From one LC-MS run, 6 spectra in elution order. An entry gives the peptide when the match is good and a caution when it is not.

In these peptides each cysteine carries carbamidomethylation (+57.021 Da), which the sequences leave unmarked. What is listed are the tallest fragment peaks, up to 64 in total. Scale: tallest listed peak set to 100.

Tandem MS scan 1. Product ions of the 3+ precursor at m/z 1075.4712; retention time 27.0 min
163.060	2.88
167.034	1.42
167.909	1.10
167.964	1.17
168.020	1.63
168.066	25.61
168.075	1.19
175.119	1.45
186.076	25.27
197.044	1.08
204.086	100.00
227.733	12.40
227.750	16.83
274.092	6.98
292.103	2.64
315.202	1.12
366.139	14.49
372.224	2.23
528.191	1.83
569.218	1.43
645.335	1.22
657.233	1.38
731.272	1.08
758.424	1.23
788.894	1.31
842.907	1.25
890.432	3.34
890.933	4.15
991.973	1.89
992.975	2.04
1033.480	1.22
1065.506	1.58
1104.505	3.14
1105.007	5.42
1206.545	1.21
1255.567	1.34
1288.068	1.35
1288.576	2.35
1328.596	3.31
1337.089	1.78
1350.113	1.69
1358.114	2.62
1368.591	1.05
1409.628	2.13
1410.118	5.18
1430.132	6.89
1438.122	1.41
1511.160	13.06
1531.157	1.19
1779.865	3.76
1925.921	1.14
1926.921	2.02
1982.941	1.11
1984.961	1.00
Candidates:
1) KNSTLCDLCIGPAK, glycosylated (about 1648 Da of glycan, composition uncertain) (prob. 90%)
Peak annotations: 204.086 is ox HexNAc | 168.066 is ox HexNAc-2H2O | 186.076 is ox HexNAc-H2O | 366.139 is ox HexHexNAc | 890.933 is Y1^2+ isotope | 1779.865 is Y1 | 890.432 is Y1^2+ | 372.224 is y4 | 1926.921 is Y1+Fuc isotope | 991.973 is Y2^2+ | 528.191 is ox Hex2HexNAc | 788.894 is Y0^2+ | 758.424 is y7 | 645.335 is y6 | 1033.480 is y9 | 1925.921 is Y1+Fuc | 315.202 is y3 | 1982.941 is Y2

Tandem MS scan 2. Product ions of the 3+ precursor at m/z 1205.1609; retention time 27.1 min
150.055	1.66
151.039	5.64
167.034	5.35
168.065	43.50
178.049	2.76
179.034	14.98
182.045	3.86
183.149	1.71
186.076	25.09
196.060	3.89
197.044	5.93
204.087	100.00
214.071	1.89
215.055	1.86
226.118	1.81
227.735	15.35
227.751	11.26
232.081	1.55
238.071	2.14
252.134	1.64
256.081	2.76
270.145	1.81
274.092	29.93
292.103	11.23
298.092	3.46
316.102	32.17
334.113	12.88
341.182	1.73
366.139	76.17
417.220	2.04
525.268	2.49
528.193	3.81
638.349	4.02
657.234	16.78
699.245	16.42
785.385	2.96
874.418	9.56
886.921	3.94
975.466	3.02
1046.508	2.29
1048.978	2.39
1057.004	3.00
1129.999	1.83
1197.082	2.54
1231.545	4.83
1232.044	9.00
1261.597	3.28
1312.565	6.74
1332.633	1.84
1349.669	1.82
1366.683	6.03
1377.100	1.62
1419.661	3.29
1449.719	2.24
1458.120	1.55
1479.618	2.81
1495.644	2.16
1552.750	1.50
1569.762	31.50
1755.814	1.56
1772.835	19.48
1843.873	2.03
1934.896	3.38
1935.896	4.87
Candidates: no peptide assigned

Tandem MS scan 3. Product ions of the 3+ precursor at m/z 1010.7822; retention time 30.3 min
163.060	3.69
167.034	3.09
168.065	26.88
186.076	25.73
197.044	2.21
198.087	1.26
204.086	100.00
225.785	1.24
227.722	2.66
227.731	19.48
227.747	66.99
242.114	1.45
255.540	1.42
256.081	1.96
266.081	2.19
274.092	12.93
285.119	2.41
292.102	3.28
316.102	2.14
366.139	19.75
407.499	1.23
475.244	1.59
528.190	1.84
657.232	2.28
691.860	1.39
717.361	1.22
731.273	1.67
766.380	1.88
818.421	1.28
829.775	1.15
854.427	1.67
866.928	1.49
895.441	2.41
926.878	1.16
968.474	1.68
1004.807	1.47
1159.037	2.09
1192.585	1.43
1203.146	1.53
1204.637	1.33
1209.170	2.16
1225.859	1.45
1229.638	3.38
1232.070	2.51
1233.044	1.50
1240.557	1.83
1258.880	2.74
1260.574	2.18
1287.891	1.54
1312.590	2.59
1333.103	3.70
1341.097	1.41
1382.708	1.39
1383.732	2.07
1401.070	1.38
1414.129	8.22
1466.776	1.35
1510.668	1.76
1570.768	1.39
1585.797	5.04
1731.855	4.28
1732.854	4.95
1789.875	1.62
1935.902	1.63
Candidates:
1) NITSIHIENWR carrying about 1648 Da of N-glycan of unsettled composition (prob. 90%)
Peak annotations: 204.086 is ox HexNAc | 168.065 is ox HexNAc-2H2O | 186.076 is ox HexNAc-H2O | 366.139 is ox HexHexNAc | 1585.797 is Y1 | 1732.854 is Y1+Fuc isotope | 1731.855 is Y1+Fuc | 528.190 is ox Hex2HexNAc | 854.427 is y6 | 475.244 is y3 | 691.860 is Y0^2+ | 1382.708 is Y0 | 717.361 is y5

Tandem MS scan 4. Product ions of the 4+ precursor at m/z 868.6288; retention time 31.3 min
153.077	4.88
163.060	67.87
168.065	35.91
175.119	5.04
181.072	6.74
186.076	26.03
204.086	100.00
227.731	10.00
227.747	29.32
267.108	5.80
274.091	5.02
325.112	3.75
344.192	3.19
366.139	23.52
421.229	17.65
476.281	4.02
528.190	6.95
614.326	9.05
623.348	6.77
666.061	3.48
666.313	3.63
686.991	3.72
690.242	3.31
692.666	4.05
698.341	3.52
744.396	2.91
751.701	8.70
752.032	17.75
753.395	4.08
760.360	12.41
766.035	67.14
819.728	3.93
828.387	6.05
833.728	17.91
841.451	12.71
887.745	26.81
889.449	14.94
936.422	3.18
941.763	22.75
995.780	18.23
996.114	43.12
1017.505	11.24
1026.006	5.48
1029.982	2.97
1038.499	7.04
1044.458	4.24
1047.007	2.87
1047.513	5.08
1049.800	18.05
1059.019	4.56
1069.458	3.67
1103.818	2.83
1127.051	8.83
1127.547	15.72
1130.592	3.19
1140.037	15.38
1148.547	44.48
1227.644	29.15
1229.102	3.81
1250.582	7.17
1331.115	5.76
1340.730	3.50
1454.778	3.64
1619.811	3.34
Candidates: no confident match

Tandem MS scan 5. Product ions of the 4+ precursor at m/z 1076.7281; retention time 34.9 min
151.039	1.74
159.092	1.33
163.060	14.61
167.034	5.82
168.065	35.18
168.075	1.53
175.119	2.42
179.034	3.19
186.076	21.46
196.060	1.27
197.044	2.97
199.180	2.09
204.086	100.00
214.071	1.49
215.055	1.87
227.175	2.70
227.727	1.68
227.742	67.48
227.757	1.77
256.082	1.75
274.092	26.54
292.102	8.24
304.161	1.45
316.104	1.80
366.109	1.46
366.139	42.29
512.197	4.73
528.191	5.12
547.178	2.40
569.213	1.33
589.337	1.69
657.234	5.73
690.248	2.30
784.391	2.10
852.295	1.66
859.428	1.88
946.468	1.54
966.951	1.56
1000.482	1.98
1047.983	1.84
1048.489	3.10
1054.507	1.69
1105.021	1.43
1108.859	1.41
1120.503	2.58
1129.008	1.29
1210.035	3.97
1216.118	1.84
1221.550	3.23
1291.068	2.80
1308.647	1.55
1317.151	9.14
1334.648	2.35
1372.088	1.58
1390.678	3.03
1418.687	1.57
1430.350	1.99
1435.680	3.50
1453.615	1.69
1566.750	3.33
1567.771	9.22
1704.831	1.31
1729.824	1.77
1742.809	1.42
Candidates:
1) IIISPEENVTLTCTAENQLER carrying about 1874 Da of N-glycan of unsettled composition (prob. 90%)
Peak annotations: 204.086 is ox HexNAc | 366.139 is ox HexHexNAc | 168.065 is ox HexNAc-2H2O | 186.076 is ox HexNAc-H2O | 1317.151 is Y1^2+ | 528.191 is ox Hex2HexNAc | 512.197 is ox HexHexNAcFuc | 1435.680 is y12 | 1221.550 is y10 | 227.175 is b2 | 1120.503 is y9 | 175.119 is y1 | 1334.648 is y11 | 199.180 is a2 | 859.428 is y7 | 1418.687 is Y2^2+ | 304.161 is y2

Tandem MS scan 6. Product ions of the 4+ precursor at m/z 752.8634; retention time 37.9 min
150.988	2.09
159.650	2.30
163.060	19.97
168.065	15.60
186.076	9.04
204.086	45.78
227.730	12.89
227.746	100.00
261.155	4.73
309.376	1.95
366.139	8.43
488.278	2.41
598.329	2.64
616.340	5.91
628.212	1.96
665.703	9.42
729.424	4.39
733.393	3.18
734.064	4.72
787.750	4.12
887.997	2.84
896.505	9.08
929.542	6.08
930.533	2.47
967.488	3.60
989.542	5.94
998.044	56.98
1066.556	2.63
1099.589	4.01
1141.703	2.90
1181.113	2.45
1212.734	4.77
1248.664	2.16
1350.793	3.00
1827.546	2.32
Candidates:
1) IN(HexNAc2Hex5)NTHALVSLLQNLNK (prob. 90%)
Peak annotations: 998.044 is Y1^2+ | 204.086 is ox HexNAc | 168.065 is ox HexNAc-2H2O | 665.703 is Y1^3+ | 896.505 is Y0^2+ | 186.076 is ox HexNAc-H2O | 366.139 is ox HexHexNAc | 929.542 is y8 | 616.340 is y5 | 1212.734 is y11 | 261.155 is y2 | 729.424 is y6 | 1099.589 is Y2^2+ | 733.393 is Y2^3+ | 1141.703 is y10 | 488.278 is y4

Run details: The proteins had been digested by trypsin. Precursors were fragmented using HCD.